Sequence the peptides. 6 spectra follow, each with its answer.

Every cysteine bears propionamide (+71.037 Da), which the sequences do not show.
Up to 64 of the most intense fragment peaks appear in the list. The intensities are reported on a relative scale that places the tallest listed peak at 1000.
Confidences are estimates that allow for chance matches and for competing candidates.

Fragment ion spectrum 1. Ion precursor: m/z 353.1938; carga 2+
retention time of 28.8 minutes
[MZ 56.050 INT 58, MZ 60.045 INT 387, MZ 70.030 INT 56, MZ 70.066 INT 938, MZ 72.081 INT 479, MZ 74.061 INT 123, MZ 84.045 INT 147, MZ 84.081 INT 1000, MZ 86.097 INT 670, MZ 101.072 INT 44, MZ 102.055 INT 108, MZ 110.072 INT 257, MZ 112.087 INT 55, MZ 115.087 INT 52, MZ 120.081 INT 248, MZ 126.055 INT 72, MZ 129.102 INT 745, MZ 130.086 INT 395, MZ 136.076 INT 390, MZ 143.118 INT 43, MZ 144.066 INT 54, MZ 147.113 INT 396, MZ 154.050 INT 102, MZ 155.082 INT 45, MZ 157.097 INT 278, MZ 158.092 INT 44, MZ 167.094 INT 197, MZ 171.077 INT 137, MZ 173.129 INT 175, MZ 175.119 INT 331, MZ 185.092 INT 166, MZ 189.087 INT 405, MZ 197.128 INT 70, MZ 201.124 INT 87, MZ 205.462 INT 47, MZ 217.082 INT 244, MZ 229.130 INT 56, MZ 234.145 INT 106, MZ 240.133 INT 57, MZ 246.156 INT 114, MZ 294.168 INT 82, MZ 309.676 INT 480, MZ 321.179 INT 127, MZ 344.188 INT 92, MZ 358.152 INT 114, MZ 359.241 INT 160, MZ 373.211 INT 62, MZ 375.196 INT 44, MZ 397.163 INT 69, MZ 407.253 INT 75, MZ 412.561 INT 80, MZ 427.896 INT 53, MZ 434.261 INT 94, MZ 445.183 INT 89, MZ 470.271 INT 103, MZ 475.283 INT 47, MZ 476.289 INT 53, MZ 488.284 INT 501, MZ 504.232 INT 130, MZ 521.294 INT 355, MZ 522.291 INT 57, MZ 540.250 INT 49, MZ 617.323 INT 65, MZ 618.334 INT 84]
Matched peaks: {"147.113": "y1 +K", "234.145": "y2 +S", "321.179": "y3 +S", "434.261": "y4 +L", "521.294": "y5 +S", "309.676": "y6^2 +P", "185.092": "b2 +SP", "129.102": "y1-H2O", "130.086": "y1-NH3", "60.045": "a1", "157.097": "a2", "344.188": "p-H2O^2", "70.066": "immonium P", "84.081": "immonium K-NH3", "86.097": "immonium L/I"}
Peptide: SPSLSSK
Reliability: 0.99
Mass error: +3.6 ppm
Order not shown by the fragments: none

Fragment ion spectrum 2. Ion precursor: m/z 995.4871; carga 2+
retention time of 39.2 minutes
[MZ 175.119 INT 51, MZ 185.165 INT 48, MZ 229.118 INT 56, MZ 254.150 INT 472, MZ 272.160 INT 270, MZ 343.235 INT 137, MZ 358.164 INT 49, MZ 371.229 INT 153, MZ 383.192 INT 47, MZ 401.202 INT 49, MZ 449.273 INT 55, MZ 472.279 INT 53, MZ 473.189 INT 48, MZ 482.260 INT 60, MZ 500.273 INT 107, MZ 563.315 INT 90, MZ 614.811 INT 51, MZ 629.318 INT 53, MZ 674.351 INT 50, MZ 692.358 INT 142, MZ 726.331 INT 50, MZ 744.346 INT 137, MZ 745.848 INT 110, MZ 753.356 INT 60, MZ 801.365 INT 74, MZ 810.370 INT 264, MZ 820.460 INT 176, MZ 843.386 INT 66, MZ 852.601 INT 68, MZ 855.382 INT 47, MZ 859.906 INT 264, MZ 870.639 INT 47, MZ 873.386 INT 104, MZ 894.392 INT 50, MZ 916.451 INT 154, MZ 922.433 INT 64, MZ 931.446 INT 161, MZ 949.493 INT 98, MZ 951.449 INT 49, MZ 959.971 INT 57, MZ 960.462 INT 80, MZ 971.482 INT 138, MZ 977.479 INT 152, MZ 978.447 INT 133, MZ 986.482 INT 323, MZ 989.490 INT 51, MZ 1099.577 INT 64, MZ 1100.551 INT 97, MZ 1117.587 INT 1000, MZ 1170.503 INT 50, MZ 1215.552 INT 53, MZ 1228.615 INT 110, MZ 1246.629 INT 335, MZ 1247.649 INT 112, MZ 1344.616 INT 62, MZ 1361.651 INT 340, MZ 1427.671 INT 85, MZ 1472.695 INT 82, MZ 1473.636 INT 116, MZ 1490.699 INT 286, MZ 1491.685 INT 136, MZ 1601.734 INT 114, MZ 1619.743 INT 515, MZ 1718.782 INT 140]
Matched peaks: {"449.273": "y4", "563.315": "y5 +N", "692.358": "y6 +E", "820.460": "y7 +K", "949.493": "y8 +E", "1117.587": "y10 +PA", "1246.629": "y11 +E", "1361.651": "y12 +D", "1490.699": "y13 +E", "745.848": "y13^2", "1619.743": "y14 +E", "810.370": "y14^2", "859.906": "y15^2 +V", "916.451": "y16^2 +L", "959.971": "y17^2 +S", "272.160": "b3 +ASL", "371.229": "b4 +V", "500.273": "b5 +E", "629.318": "b6 +E", "744.346": "b7 +D", "873.386": "b8 +E", "1427.671": "b13", "922.433": "b17^2", "674.351": "y6-H2O", "1099.577": "y10-H2O", "1100.551": "y10-NH3", "1228.615": "y11-H2O", "614.811": "y11-H2O^2", "1344.616": "y12-NH3", "1472.695": "y13-H2O", "1601.734": "y14-H2O", "801.365": "y14-H2O^2", "951.449": "y17-NH3^2", "254.150": "b3-H2O", "482.260": "b5-H2O", "726.331": "b7-H2O", "855.382": "b8-H2O", "343.235": "a4", "472.279": "a5", "986.482": "p-H2O^2", "229.118": "int. VE", "358.164": "int. VEE", "473.189": "int. VEED"}
Peptide: ASLVEEDEPAEKENSSKK
Reliability: 0.99
Mass error: +2.9 ppm
From protein: CCAAT/enhancer-binding protein zeta (CEBPZ, Q03701)
Protein's organism: Homo sapiens
Order not shown by the fragments: P9-A10, S15-K17

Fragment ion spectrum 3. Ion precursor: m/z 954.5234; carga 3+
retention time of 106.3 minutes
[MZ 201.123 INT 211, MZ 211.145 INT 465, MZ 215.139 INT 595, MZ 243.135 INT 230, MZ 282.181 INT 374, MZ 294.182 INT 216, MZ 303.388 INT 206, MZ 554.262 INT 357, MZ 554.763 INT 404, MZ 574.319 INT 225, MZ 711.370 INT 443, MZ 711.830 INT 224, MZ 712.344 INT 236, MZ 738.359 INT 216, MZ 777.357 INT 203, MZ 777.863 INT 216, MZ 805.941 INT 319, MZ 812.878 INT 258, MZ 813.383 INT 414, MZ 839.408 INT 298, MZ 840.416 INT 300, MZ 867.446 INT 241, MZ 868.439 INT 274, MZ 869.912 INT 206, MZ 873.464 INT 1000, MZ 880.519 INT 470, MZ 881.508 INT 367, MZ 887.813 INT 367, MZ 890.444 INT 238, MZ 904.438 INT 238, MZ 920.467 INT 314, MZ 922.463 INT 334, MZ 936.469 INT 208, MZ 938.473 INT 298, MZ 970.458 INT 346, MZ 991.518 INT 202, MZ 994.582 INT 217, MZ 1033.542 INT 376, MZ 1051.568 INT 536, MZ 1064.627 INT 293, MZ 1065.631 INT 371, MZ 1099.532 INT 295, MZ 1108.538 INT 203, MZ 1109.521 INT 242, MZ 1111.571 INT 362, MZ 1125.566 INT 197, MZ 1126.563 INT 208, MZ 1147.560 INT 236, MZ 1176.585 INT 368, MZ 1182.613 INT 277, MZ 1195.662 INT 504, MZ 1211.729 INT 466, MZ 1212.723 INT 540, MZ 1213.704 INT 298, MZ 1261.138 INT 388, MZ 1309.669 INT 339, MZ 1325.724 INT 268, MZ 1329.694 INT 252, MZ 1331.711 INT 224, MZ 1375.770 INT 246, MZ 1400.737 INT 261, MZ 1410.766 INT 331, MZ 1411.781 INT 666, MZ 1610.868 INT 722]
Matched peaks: {"574.319": "y5", "711.370": "y6 +H", "1111.571": "y9 +CLL", "1182.613": "y10 +A", "1329.694": "y11 +F", "1400.737": "y12 +A", "1610.868": "y14 +PL", "805.941": "y14^2", "887.813": "y24^3", "201.123": "b2 +SL", "938.473": "b9", "1051.568": "b10 +L", "920.467": "b9-H2O", "1033.542": "b10-H2O", "1331.711": "b13-NH3", "282.181": "int. PLA", "294.182": "int. PPV"}
Peptide: SLPPVMAQNLSIPLAFACLLHLANEK
Reliability: 0.90
Mass error: +4.9 ppm
From protein: Condensin complex subunit 2 (NCAPH, Q15003)
Protein's organism: Homo sapiens
Order not shown by the fragments: S1-L2, P3-N9, S11-I12, P13-L14, C18-L20, L22-K26

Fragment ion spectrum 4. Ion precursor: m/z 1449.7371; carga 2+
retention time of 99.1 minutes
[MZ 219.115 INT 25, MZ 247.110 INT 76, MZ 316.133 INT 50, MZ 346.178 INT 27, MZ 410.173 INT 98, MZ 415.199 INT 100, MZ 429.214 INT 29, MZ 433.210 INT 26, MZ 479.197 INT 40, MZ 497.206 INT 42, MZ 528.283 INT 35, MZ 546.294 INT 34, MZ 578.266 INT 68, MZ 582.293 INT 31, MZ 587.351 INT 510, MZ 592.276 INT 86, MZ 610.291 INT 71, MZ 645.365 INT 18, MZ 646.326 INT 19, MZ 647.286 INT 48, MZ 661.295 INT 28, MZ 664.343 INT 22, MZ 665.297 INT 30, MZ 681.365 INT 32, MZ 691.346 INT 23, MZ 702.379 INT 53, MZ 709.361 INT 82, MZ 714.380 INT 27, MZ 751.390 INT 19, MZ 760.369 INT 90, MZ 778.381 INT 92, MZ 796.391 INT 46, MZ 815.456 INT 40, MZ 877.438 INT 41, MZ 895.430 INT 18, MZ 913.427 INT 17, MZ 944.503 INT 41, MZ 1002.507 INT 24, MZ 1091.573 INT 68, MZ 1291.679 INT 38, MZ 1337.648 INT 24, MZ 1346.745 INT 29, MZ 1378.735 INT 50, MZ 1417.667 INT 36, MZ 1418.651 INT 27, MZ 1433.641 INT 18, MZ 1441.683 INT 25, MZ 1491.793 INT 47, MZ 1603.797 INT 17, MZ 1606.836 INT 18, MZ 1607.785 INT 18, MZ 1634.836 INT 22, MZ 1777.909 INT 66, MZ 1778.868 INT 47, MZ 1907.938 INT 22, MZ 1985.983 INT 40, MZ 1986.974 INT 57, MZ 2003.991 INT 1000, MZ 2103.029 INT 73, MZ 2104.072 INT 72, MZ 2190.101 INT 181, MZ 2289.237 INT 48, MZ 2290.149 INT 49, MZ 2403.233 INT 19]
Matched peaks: {"587.351": "y5", "702.379": "y6 +D", "815.456": "y7 +L", "944.503": "y8 +E", "1091.573": "y9 +F", "1291.679": "y11 +SI", "1378.735": "y12 +S", "1491.793": "y13 +I", "1606.836": "y14 +D", "1777.909": "y16 +GN", "2003.991": "y18 +PE", "1002.507": "y18^2", "2103.029": "y19 +V", "2190.101": "y20 +S", "247.110": "b2 +M[Oxidation]V", "410.173": "b3 +Y", "497.206": "b4 +S", "610.291": "b5 +L", "709.361": "b6 +V", "796.391": "b7 +S", "1607.785": "b15", "1985.983": "y18-H2O", "1986.974": "y18-NH3", "346.178": "b3-CH4SO", "433.210": "b4-CH4SO", "479.197": "b4-H2O", "546.294": "b5-CH4SO", "592.276": "b5-H2O", "645.365": "b6-CH4SO", "691.346": "b6-H2O", "778.381": "b7-H2O", "877.438": "b8-H2O", "219.115": "a2", "582.293": "a5", "681.365": "a6"}
Peptide: M[Oxidation]VYSLVSVPEGNDISSIFELDPTTLR
Reliability: 0.99
Mass error: +7.9 ppm
From protein: Inositol 1,4,5-trisphosphate-gated calcium channel ITPR1 (ITPR1, Q14643)
Protein's organism: Homo sapiens
Order not shown by the fragments: M1-V2, P9-E10, G11-N12, S16-I17, P22-R26

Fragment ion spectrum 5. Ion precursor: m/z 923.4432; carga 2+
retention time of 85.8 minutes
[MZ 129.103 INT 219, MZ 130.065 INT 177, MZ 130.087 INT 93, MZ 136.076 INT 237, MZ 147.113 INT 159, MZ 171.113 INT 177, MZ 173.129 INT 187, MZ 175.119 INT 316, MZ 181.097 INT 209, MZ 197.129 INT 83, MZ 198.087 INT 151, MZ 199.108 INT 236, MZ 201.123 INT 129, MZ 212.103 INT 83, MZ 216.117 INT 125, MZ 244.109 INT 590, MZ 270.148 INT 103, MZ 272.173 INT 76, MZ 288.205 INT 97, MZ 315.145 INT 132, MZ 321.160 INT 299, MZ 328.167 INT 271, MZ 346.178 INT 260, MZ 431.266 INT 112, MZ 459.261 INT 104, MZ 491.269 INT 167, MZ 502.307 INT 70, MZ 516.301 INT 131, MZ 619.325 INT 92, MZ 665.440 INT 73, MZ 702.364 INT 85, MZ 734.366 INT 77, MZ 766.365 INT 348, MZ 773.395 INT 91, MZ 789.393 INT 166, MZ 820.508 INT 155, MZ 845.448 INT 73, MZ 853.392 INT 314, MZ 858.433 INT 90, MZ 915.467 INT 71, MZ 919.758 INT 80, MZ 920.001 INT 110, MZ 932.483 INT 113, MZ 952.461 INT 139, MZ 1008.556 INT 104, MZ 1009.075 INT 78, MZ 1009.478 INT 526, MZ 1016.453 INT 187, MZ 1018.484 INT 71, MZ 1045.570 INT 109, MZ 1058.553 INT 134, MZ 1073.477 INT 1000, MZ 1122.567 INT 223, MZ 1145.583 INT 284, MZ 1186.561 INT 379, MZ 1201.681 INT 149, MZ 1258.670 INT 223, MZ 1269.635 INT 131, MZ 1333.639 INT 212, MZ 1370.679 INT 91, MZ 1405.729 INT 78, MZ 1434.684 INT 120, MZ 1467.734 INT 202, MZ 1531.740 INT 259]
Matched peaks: {"147.113": "y1 +K", "321.160": "y2 +C", "491.269": "y4 +GL", "619.325": "y5 +Q", "766.365": "y6 +M[Oxidation]", "853.392": "y7 +S", "1016.453": "y8 +Y", "1073.477": "y9 +G", "1186.561": "y10 +L", "1333.639": "y11 +F", "1434.684": "y12 +T", "1531.740": "y13 +P", "244.109": "b2 +GW", "315.145": "b3 +A", "773.395": "b7", "129.103": "y1-H2O", "130.087": "y1-NH3", "702.364": "y6-CH4SO", "789.393": "y7-CH4SO", "952.461": "y8-CH4SO", "1009.478": "y9-CH4SO", "1122.567": "y10-CH4SO", "1269.635": "y11-CH4SO", "1370.679": "y12-CH4SO", "1467.734": "y13-CH4SO", "216.117": "a2", "171.113": "int. LG", "181.097": "int. PT-H2O", "199.108": "int. PT", "270.148": "int. APT", "328.167": "int. PTF-H2O", "346.178": "int. PTF", "459.261": "int. PTFL", "136.076": "immonium Y"}
Peptide: GWAPTFLGYSM[Oxidation]QGLCK
Reliability: 0.99
Mass error: +7.0 ppm
From protein: Solute carrier family 25 member 3 (SLC25A3, Q00325)
Protein's organism: Homo sapiens
Order not shown by the fragments: G1-W2, G13-L14

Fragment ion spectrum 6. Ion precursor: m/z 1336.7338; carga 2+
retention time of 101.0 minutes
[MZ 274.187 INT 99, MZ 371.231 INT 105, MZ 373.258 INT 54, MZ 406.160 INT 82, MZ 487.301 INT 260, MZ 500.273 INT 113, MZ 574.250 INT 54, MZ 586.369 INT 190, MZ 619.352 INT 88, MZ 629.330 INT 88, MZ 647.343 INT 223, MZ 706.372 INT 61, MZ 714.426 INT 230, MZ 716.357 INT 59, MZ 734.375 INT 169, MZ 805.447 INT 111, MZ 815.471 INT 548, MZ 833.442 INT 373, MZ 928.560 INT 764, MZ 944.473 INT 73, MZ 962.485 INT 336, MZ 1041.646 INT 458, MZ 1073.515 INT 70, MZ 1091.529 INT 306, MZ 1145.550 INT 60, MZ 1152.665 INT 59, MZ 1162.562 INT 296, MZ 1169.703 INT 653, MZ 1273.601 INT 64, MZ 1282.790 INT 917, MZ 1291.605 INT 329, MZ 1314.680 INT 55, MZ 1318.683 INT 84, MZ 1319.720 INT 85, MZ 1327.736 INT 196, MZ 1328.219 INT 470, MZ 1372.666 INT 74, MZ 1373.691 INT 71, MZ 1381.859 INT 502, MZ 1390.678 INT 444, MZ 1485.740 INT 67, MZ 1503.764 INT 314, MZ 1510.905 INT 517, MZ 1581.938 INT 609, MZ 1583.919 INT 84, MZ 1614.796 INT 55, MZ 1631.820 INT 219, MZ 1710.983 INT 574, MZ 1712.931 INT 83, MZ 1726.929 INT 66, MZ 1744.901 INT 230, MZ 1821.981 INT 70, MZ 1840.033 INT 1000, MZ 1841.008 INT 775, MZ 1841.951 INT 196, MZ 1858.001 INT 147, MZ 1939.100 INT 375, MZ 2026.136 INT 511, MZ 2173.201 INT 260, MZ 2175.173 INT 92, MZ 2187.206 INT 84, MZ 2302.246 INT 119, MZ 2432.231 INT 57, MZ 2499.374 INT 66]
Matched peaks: {"274.187": "y2 +VR", "373.258": "y3 +V", "487.301": "y4 +N", "586.369": "y5 +V", "714.426": "y6 +Q", "815.471": "y7 +T", "928.560": "y8 +L", "1041.646": "y9 +I", "1169.703": "y10 +Q", "1282.790": "y11 +L", "1381.859": "y12 +V", "1510.905": "y13 +E", "1581.938": "y14 +A", "1710.983": "y15 +E", "1840.033": "y16 +E", "1939.100": "y17 +V", "2026.136": "y18 +S", "2173.201": "y19 +F", "2302.246": "y20 +E", "371.231": "b3 +KLE", "500.273": "b4 +E", "647.343": "b5 +F", "734.375": "b6 +S", "833.442": "b7 +V", "962.485": "b8 +E", "1091.529": "b9 +E", "1162.562": "b10 +A", "1291.605": "b11 +E", "1390.678": "b12 +V", "1503.764": "b13 +L", "1631.820": "b14 +Q", "1744.901": "b15 +I", "1858.001": "b16 +L", "629.330": "b5-H2O", "716.357": "b6-H2O", "944.473": "b8-H2O", "1073.515": "b9-H2O", "1145.550": "b10-NH3", "1273.601": "b11-H2O", "1372.666": "b12-H2O", "1485.740": "b13-H2O", "1614.796": "b14-NH3", "805.447": "a7", "1327.736": "p-H2O^2", "1328.219": "p-NH3^2", "406.160": "int. EEF"}
Peptide: KLEEFSVEEAEVLQILTQVNVVR
Reliability: 0.99
Mass error: +3.7 ppm
From protein: Probable ATP-dependent RNA helicase DDX49 (DDX49, Q9Y6V7)
Protein's organism: Homo sapiens
Order not shown by the fragments: K1-E3, V22-R23

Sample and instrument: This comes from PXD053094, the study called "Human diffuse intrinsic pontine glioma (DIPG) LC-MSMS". Source organism: Homo sapiens. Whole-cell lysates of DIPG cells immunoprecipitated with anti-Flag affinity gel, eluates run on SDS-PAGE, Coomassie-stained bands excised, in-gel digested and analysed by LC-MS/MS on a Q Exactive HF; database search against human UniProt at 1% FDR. Conditions of this sample: material: anti-Flag immunoprecipitate from whole-cell lysate; extract: Flag affinity pull-down, SDS-PAGE gel bands. The digesting enzyme was trypsin. Spectra were acquired by HCD fragmentation; the instrument was Q Exactive HF.